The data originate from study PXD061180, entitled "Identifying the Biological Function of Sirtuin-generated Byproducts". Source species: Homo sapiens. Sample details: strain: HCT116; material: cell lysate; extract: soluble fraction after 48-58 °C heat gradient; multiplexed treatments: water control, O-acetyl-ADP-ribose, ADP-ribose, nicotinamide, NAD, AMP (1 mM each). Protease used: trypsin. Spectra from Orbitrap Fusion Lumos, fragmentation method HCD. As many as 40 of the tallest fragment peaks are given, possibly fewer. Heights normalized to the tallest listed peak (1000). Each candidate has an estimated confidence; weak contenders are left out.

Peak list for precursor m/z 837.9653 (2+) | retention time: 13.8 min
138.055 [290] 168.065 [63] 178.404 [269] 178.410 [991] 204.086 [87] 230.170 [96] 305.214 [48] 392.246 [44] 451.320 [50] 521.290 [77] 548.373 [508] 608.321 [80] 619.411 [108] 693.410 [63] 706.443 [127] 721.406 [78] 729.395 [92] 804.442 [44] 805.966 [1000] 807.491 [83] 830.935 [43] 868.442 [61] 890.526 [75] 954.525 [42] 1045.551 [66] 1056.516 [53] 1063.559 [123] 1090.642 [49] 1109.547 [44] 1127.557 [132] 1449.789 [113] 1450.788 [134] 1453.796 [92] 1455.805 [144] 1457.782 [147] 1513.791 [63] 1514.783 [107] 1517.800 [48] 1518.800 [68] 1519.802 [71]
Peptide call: (+304.21)-SESLM(+15.99)TSAPK(+304.21) 0.99
Modifications: a TMTpro tag on the N-terminus, oxidation on M5 and a TMTpro tag on K10
Elemental formula: C59[13C]14H125N13[15N]4O24S
Theoretical neutral mass: 1673.9155 Da
Error: +0.3 ppm
Backbone bonds with an ion: 9 of 9
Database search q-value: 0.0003
Cleavage: one end was not made by the enzyme
Labelled peaks: 305.214: cleaved tag | 392.246: b1 | 451.320: y1 | 521.290: b2 | 548.373: y2 | 608.321: b3 | 619.411: y3 | 693.410: a4 | 706.443: y4 | 721.406: b4 | 804.442: b5-CH4SO | 805.966: p-CH4SO 2+ | 807.491: y5 | 868.442: b5 | 890.526: y6-CH4SO | 954.525: y6 | 1056.516: b7 | 1063.559: b8-CH4SO | 1090.642: y8-CH4SO | 1109.547: b8-H2O | 1127.557: b8